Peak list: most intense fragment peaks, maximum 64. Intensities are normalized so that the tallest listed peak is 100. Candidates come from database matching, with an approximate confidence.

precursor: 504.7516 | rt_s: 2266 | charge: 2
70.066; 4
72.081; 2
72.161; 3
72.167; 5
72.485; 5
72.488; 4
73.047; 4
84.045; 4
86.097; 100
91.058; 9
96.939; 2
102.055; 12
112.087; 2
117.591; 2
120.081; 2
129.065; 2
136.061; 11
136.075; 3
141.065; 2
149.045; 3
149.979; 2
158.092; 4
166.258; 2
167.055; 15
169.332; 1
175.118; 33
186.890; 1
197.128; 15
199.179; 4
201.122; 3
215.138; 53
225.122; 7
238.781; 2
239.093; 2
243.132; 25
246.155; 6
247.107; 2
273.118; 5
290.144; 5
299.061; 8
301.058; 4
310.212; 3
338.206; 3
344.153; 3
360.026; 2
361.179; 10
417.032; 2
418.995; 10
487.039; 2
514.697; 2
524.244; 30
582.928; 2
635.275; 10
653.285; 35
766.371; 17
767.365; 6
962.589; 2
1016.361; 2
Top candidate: ELIEYADR, probability 99%
Calculated mass: 1007.4924 Da | Mass error: -3.7 ppm | Explained intensity: 69% | Order not fixed by the main ion series: E1-L2
Identified fragments: imm. L/I (86.097) | a2 (215.138) | y5 (653.285) | y1 (175.118) | y4 (524.244) | b2 (243.132) | y6 (766.371) | a1 (102.055) | y5-18 (635.275) | y3 (361.179) | b2-18 (225.122) | y2 (290.144) | y2-17 (273.118) | y1-17 (158.092) | imm. E-18 (84.045) | b3-18 (338.206) | y3-17 (344.153) | imm. Y (136.075) | imm. R-17 (112.087)

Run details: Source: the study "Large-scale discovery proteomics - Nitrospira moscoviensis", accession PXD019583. The sample comes from Nitrospira moscoviensis. Recorded for this sample: run type: fraction series; strain: M-1; genome: NZ_CP011801.1; material: cells; medium: NOB mineral salts medium with nitrite; setting: membrane bioreactor, steady state; extract: soluble protein fraction, high pH reversed-phase fractionated; fraction: high pH fraction 1. Enzyme used for proteolysis: trypsin. The data come from Q Exactive.